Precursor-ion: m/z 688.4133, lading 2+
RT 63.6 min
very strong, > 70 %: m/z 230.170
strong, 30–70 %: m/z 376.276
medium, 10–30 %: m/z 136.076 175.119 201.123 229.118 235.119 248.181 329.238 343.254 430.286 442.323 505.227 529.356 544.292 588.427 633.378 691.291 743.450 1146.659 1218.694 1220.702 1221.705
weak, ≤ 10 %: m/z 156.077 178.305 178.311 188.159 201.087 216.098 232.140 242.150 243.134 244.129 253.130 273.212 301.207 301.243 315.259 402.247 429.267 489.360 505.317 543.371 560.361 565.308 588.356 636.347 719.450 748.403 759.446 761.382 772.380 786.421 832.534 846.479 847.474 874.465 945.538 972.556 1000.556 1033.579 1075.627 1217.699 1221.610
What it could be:
- [+229.1629]-AQDIETLK[+229.1629] (fairly confident)
Mods: a TMT 6/10/11-plex tag on the N-terminus and a TMT 6/10/11-plex tag on K8; Formula: C55[13C]8H108N12[15N]2O19; Calculated mass: 1374.8124 Da; Mass error: -0.3 ppm; Share of listed intensity explained: 31%; Protein's organism: Mus musculus; Precursor neutral mass: 1374.812 Da; Order taken from the database: none
Peak labels:
230.170	intact tag
376.276	y1
544.292	b3
301.207	b1
786.421	b5
489.360	y2
719.450	y4
832.534	y5
1000.556	b7
972.556	a7
429.267	b2
1075.627	y7
273.212	a1
Further peaks fit a co-eluting peptide: [+229.1629]-LSVVDQEK[+229.1629], 2+, precursor 688.41. Ions: b2 430.286, y2 505.317, b3 529.356, y3 633.378, b5 743.450, y4 748.403, y5 847.474, y7 1033.579

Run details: The origin of the sample is Mus musculus. The sample: material: jejunal tissue. Digestion was done with trypsin. Spectra were acquired by HCD fragmentation; the instrument was Orbitrap Fusion Lumos.